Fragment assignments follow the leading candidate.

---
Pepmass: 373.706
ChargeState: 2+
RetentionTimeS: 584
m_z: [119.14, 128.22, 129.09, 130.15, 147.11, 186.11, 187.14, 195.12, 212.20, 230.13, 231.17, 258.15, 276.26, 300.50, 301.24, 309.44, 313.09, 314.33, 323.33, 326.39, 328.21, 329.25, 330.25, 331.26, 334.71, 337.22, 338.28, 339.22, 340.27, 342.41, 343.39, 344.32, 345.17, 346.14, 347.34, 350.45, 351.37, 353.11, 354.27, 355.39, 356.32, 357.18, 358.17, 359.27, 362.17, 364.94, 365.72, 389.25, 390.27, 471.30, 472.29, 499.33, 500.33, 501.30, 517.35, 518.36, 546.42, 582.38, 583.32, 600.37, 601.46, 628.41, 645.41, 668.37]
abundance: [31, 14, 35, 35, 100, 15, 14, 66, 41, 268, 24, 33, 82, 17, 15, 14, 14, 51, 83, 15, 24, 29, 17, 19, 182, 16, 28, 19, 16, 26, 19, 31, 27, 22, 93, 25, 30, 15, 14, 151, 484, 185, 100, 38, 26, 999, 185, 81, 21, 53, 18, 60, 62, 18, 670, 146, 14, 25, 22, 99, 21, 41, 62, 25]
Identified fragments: 130.15 [y(1)-17]; 147.11 [y(1)]; 212.20 [b(3)-18]; 230.13 [b(3)]; 258.15 [y(2)-18]; 276.26 [y(2)]; 364.94 [prec-18^2]; 389.25 [y(3)]; 390.27 [y(3) 13C]; 471.30 [b(5)]; 472.29 [b(5) 13C]; 499.33 [y(4)-18]; 500.33 [y(4)-17]; 501.30 [y(4)-17 13C]; 517.35 [y(4)]; 518.36 [y(4) 13C]; 582.38 [b(6)-18]; 600.37 [b(6)]; 601.46 [b(6) 13C]
Best match: GATQIEK
Reliability: 0.95
Competing matches: n/a
PTMs: none | Theoretical neutral mass: 745.3970 Da | Bond coverage: 4 of 6 | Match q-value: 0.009 | Protein: histidine kinase (sphS, A0AAX3H282) | Residues: 288-294 | Neutral mass: 745.397 Da

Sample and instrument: Sample source (organism): Clostridioides difficile 050-P50-2011. The study examines how Clostridioides difficile adapts to iron limitation and what role the ferric uptake regulator Fur plays, using transcriptomics, proteomics and metabolomics. Wild type and a fur mutant were grown in minimal medium with low (0.2 µM) or high (15 µM) iron and harvested in exponential phase. The sample: material: cells (cytoplasmic proteome); genotype: wild type; treatment: low iron; dose: 0.2 µM iron; time: exponential growth phase; medium: Clostridium difficile minimal medium (CDMM). Proteins were proteolysed with trypsin. Measured on LTQ Orbitrap Elite (CID). Fragment tolerance: 0.5 m/z.